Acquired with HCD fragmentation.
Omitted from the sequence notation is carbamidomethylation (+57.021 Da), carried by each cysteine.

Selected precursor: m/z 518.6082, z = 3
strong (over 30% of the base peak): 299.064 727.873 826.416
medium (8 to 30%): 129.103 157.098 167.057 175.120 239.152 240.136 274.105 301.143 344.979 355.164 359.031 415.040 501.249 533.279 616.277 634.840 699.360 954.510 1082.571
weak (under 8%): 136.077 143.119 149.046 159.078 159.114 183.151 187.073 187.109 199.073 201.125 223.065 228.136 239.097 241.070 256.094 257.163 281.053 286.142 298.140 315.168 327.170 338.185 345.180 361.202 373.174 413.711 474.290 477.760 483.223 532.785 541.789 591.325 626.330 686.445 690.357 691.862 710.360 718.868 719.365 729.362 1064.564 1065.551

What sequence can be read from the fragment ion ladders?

Converting the precursor at m/z 518.6082 (3+) to neutral mass gives 1552.803 Da.

y ions in order from the C-terminus, measured from water plus a proton (19.018):
y1 175.120: +156.102 = R
y2 338.185: +163.065 = Y
y3 501.249: +163.064 = Y
y4 616.277: +115.028 = D
y5 729.362: +113.085 = L/I
y6 826.416: +97.054 = P
y7 954.510: +128.094 = K
y8 1082.571: +128.061 = Q
From the last y ion to the whole peptide (MH+): 471.24 = a gap, not read here

b ions read from the N-terminal end; the starting point is a proton (1.007):
b(n) 157.098: +156.091 = a gap, perhaps R, or G + V
b(n) 286.142: +129.044 = E
b(n) 373.174: +87.032 = S

Across the two ladders, b 373.174 to the complement of y 1082.571: 99.07 = V

Sequence with mass gaps: <gap 156.091>ESVQKPLDYYR. Any L could be I.

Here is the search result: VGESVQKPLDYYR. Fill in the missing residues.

156.091: VG, 156.090 by calculation
The whole peptide comes to 1552.789 Da, against 1552.803 measured.

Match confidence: 99%
Annotated peaks:
129.10: a2
136.08: Imm-Y
157.10: b2
159.08: int(GE-CO)
159.11: int(SV-CO)
175.12: y1
187.07: int(GE)
187.11: int(SV)
228.14: int(VQ)
256.09: int(GES-H2O)
257.16: int(QK)
274.11: int(GES)
286.14: b3
315.17: int(SVQ)
338.19: y2
345.18: a4
355.16: b4-H2O
373.17: b4
413.71: y6++
477.76: y7++
501.25: y3
532.79: y8-H2O++
533.28: y8-NH3++
541.79: y8++
591.33: y9++
616.28: y4
626.33: y10-NH3++
634.84: y10++
690.36: b12++
699.36: y11++
718.87: y12-H2O++
719.37: y12-NH3++
727.87: y12++
729.36: y5
826.42: y6
954.51: y7
1064.56: y8-H2O
1065.55: y8-NH3
1082.57: y8